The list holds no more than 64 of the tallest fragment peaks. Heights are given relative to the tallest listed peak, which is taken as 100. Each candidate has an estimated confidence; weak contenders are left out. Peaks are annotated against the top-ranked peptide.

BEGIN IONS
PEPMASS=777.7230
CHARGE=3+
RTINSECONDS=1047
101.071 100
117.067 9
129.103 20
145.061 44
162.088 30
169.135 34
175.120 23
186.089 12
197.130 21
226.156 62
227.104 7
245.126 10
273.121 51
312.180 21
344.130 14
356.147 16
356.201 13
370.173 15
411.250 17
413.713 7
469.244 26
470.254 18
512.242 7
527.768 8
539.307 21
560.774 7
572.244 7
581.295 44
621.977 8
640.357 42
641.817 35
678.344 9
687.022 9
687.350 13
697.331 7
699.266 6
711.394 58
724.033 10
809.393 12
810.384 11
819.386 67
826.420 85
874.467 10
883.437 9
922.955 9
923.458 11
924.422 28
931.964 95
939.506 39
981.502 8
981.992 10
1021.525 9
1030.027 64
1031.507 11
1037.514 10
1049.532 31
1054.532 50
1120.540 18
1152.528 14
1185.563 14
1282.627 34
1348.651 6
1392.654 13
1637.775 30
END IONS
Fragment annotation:
101.071	imm(Q)
931.964	y16^2
826.420	y7
819.386	y14^2
1030.027	y18^2
226.156	internal PK
711.394	y6
273.121	b3
1054.532	y9
581.295	internal PKPEE
145.061	b2
640.357	y5
939.506	y8
641.817	y11^2
1282.627	y11
169.135	internal PV-28
1049.532	b10
1637.775	y14
469.244	b5
175.120	y1
197.130	internal PV
539.307	y4
312.180	y2
470.254	y8^2
411.250	y3
356.147	internal PEE
370.173	b4
344.130	internal PMD
356.201	y6^2
1392.654	b13
687.350	y18^3 13C
809.393	y7-17
186.089	internal GQ
923.458	y16-18^2 13C
810.384	y14-18^2
245.126	a3
1037.514	y9-17
922.955	y16-18^2
687.022	y18^3
117.067	a2
883.437	y15^2
981.502	y17^2
527.768	y9^2
413.713	y7^2
227.104	internal PE
572.244	internal PMDLD
697.331	y12-18^2
699.266	internal PEEPMD
Assignment: SGQPVPKPEEPMDLDATQVHR (99%)
Mods: none; Chemical formula: C99H159N29O34S; Precursor error: +6.3 ppm; Explained intensity: 86%; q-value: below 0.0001; Neutral mass: 2330.147 Da; Residues the ladder does not order: S1-G2, P8-E10, P11-M12

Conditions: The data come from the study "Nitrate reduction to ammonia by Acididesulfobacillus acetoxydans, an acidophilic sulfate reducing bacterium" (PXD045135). The material is from Acididesulfobacillus acetoxydans. Experimental condition: strain: DSM 29876; material: cells; medium: anoxic basal medium with glycerol and yeast extract; time: mid-exponential phase; treatment: nitrate as electron acceptor (20 mM nitrate). Protein digestion was performed with trypsin. Acquisition details: instrument Orbitrap Exploris 480, fragmentation HCD.